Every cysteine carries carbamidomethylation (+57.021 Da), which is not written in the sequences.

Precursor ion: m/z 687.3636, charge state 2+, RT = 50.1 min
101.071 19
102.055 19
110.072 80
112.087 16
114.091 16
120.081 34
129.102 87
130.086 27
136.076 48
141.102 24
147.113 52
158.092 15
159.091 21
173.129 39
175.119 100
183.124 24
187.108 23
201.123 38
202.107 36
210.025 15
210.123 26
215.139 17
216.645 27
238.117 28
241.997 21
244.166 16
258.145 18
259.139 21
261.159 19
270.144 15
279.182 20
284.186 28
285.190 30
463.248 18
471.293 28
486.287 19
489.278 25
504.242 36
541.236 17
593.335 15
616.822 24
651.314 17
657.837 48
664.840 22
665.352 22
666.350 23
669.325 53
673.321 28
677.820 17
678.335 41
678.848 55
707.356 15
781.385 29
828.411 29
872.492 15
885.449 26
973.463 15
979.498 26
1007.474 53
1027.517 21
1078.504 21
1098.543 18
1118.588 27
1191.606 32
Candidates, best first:
1. [Delta:H(2)C(2)]-RLAPEYEAAATR [85%]
Mods: an acetaldehyde adduct on the N-terminus
Theoretical neutral mass: 1372.7099 Da
Intensity explained: 32%
Source protein: Protein disulfide-isomerase A3 (Pdia3, P27773)
Protein's organism: Mus musculus
Stretches of unproven order: P4-E5, Y6-E7
Peak annotations:
| m/z | ion |
|---|---|
| 102.055 | immonium E |
| 112.087 | immonium R-NH3 |
| 136.076 | immonium Y |
| 158.092 | y1-NH3+ |
| 175.119 | y1+ |
| 183.124 | b1+ |
| 259.139 | y2-NH3+ |
| 279.182 | b2-NH3+ |
| 489.278 | y5+ |
| 504.242 | y9++ |
| 593.335 | b5+ |
| 678.848 | precursor-NH3++ |
| 781.385 | y7+ |
| 885.449 | b7+ |
| 1007.474 | y9+ |
| 1027.517 | b9+ |
| 1078.504 | y10+ |
| 1098.543 | b10+ |
| 1191.606 | y11+ |

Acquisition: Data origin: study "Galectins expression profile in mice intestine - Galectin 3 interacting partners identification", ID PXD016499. Derived from Mus musculus. The study asks whether glycolipid- and galectin-driven (GL-Lect) endocytosis operates in mouse intestinal enterocytes. Galectins in jejunum enterocyte lysates were enriched with lactose beads and identified by MS. His-tagged galectin-3 bound to jejunum (versus PBS alone) was pulled down with Ni-NTA to identify its binding partners. Experimental condition: strain: C57BL/6; material: jejunum enterocytes. Protease used: trypsin. Frag. method: HCD.